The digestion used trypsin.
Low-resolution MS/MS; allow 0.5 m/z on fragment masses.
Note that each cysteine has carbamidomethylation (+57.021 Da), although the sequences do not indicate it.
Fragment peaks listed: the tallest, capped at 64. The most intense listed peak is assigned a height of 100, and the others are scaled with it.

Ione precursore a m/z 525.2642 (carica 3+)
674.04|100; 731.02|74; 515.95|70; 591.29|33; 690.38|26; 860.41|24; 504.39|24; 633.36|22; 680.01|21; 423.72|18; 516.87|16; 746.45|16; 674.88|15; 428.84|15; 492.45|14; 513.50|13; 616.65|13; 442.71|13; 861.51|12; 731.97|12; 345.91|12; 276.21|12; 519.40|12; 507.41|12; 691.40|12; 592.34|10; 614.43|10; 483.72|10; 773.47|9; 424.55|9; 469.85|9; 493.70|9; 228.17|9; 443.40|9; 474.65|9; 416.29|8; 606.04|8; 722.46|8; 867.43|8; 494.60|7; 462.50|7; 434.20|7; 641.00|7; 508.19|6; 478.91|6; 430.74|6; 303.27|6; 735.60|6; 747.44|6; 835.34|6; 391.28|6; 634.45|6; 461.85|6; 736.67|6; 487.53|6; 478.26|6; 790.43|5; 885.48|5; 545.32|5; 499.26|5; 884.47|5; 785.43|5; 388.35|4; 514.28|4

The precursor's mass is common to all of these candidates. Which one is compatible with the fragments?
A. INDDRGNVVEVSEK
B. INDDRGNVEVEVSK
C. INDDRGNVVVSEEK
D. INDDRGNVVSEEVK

It is A, INDDRGNVVEVSEK.

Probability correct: 0.99
Labelled peaks: 228.17 is b2 | 276.21 is y2 | 345.91 is y6++ | 442.71 is b8++ | 492.45 is b9++ | 519.40 is prec-H2O+++ | 591.29 is y5 | 592.34 is y5 isotope | 614.43 is b5 | 616.65 is y11++ | 674.04 is y12++ | 690.38 is y6 | 691.40 is y6 isotope | 731.02 is y13++ | 785.43 is b7 | 884.47 is b8